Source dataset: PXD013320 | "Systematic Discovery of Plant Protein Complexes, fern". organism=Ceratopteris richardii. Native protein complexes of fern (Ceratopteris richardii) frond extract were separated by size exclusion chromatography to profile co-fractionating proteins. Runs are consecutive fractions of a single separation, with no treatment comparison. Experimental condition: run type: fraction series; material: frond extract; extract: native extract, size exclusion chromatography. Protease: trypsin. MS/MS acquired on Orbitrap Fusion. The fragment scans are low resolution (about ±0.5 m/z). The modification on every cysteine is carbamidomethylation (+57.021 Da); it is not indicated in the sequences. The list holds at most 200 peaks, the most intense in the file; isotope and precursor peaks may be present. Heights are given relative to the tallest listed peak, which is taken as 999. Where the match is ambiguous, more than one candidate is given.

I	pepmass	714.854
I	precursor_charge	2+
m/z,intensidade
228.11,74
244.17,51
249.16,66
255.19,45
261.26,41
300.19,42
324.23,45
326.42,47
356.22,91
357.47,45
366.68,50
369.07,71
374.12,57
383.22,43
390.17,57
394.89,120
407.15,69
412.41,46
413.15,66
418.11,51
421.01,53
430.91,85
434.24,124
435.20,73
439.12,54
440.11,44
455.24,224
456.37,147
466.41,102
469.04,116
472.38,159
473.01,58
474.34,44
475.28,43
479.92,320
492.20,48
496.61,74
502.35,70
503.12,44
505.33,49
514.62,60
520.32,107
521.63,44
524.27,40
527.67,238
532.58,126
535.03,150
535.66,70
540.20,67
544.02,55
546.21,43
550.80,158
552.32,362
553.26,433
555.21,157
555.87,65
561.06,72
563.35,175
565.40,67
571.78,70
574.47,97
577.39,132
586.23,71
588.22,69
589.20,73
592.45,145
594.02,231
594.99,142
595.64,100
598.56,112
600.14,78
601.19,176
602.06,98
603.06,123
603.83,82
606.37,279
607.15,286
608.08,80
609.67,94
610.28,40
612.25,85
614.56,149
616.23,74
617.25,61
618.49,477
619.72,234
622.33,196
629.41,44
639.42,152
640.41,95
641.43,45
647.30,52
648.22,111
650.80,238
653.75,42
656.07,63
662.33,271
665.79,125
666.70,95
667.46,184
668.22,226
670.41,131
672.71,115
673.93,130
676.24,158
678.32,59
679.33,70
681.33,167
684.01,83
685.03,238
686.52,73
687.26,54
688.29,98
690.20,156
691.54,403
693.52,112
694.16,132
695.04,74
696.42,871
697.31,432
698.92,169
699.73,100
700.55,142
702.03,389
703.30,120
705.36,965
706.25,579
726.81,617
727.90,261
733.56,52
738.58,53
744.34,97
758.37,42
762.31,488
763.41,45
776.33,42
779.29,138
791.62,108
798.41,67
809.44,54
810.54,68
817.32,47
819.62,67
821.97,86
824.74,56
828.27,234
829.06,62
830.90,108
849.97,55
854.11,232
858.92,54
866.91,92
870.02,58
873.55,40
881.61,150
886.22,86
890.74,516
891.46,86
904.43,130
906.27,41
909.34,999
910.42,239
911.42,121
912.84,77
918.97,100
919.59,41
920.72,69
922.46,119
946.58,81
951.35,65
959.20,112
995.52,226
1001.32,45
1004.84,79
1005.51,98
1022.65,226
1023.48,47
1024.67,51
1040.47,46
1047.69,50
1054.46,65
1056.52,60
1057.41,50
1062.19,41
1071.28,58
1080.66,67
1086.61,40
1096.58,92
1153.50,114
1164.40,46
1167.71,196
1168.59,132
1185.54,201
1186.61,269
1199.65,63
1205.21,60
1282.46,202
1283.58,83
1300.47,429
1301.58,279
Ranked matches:
  KDYIFAQETADK, 99%
PTMs: none | Calculated monoisotopic mass: 1427.6933 Da | Backbone bonds with an ion: 10 of 11 | Species: Ceratopteris richardii | Order not fixed by the main ion series: A10-D11
Annotation: 909.34 -> y8, 705.36 -> precursor-H2O++, 762.31 -> y7, 1300.47 -> y11, 691.54 -> y6, 1301.58 -> y11 isotope, 910.42 -> y8 isotope, 1022.65 -> y9, 995.52 -> b8, 1282.46 -> b11, 1185.54 -> y10, 667.46 -> b5, 563.35 -> y5, 434.24 -> y4, 520.32 -> b4, 1096.58 -> b9, 1283.58 -> b11 isotope, 407.15 -> b3, 390.17 -> b3-NH3, 492.20 -> a4, 1023.48 -> y9 isotope, 763.41 -> y7 isotope, 546.21 -> y5-NH3